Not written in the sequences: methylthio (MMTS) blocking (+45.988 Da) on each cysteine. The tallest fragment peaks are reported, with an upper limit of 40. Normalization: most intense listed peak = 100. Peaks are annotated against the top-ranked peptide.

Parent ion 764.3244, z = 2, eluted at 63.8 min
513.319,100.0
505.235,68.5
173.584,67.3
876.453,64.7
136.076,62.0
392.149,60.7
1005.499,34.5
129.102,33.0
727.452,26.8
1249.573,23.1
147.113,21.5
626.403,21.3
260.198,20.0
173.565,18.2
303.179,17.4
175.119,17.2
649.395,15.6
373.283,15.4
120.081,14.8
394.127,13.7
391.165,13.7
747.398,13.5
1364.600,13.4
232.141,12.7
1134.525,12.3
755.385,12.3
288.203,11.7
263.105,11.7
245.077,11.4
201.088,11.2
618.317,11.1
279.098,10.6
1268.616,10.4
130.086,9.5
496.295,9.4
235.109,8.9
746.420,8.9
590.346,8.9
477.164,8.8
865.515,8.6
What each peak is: 175.12 y1 +R; 232.14 y2 +G; 303.18 y3 +A; 513.32 y5 +PI; 626.40 y6 +L; 727.45 y7 +T; 876.45 y8 +C; 1005.50 y9 +E; 1134.53 y10 +E; 1249.57 y11 +D; 1364.60 y12 +D; 279.10 b2 +YD; 394.13 b3 +D; 496.30 y5-NH3; 245.08 internal DE; 136.08 imm. Y
Best hit: YDDEECTLPIAGR, 0.99
Modified residues: only the fixed ones | Share of listed intensity explained: 48% | Protein's organism: Mus musculus | Observed mass: 1526.634 Da

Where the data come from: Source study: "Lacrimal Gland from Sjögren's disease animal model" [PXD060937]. The sample under study is from Mus musculus. The peptides result from digestion with trypsin. Instrument: Orbitrap Fusion ETD, HCD.